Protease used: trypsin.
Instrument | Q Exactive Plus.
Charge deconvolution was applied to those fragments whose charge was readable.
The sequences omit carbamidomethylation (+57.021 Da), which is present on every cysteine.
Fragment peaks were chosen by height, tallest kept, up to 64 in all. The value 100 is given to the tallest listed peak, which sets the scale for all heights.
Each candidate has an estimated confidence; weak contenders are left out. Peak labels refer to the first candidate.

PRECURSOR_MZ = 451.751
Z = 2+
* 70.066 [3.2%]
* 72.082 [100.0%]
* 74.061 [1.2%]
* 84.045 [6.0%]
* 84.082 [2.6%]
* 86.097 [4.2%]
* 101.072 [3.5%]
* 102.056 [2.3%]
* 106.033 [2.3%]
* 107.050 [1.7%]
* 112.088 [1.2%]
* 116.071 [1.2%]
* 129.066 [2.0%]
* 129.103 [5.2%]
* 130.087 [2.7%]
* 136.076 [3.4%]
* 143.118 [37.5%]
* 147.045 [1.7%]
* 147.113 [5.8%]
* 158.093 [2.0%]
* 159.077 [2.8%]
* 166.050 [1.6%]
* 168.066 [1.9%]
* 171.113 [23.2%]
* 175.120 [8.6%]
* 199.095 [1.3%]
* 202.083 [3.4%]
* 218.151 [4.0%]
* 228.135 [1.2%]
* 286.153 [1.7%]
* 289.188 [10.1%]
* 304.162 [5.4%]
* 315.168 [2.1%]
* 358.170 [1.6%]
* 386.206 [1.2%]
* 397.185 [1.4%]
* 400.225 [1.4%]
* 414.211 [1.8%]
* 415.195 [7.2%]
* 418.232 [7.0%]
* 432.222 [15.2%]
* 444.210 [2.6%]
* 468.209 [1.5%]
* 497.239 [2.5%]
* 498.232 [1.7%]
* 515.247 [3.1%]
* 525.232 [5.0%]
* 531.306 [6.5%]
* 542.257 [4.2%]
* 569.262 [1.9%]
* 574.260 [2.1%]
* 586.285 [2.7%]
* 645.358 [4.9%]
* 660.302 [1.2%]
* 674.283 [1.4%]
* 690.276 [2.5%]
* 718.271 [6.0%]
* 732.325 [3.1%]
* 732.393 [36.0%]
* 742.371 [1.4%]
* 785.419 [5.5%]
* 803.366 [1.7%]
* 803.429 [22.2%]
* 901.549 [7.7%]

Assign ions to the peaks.
  147.113 y1 +K
  218.151 y2 +A
  289.188 y3 +A
  418.232 y4 +E
  645.358 y6 +NL
  732.393 y7 +S
  803.429 y8 +A
  171.113 b2 +VA
  129.103 y1-18
  130.087 y1-17
  400.225 y4-18
  785.419 y8-18
  143.118 a2
  159.077 int. AS
  202.083 int. SN
  228.135 int. NL
  315.168 int. SNL
  386.206 int. ASNL
  444.210 int. SNLE
  72.082 V immonium
  84.045 E-18 immonium
  84.082 K-17 immonium
  86.097 L/I immonium
  102.056 E immonium

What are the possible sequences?
1. VASNLEAAK (prob. 0.99)

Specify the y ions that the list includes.
y1, y2, y3, y4, y6, y7 and y8.

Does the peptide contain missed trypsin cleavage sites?
No missed cleavages.

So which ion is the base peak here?
The ion V immonium accounts for m/z 72.082: the immonium ion of valine.